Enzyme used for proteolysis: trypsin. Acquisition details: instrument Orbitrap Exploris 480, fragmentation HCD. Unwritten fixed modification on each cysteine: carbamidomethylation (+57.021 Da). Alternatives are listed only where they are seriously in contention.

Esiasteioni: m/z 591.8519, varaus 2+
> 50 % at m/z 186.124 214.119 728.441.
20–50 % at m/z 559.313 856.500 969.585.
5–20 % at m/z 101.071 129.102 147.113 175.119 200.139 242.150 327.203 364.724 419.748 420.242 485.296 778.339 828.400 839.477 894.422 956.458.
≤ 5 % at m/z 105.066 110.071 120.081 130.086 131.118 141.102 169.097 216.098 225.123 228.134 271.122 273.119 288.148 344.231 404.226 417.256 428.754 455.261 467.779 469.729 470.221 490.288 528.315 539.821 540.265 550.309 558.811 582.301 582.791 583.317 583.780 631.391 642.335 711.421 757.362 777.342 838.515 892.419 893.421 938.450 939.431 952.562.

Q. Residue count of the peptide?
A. Peptide length = 10 residues.

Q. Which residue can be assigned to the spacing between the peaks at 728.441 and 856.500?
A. The gap equals 128.059 and corresponds to glutamine (Q), which has a residue mass of 128.059.

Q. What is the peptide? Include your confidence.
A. NVIQPTINKR (99%)

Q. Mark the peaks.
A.
m/z 101.07: Imm-Q
m/z 175.12: y1
m/z 186.12: a2
m/z 214.12: b2
m/z 242.15: int. IQ
m/z 327.20: b3
m/z 364.72: y6^2
m/z 417.26: y3
m/z 419.75: y7-H2O^2
m/z 420.24: y7-NH3^2
m/z 428.75: y7^2
m/z 455.26: b4
m/z 485.30: y8^2
m/z 631.39: y5
m/z 711.42: y6-NH3
m/z 728.44: y6
m/z 839.48: y7-NH3
m/z 856.50: y7
m/z 952.56: y8-NH3
m/z 969.59: y8
Probably mixed in: NLQADHATWK, charge 2, m/z 592.29; its peaks: y1 147.11, b2 228.13, y5 642.34, y6 757.36, y7 828.40, y8 956.46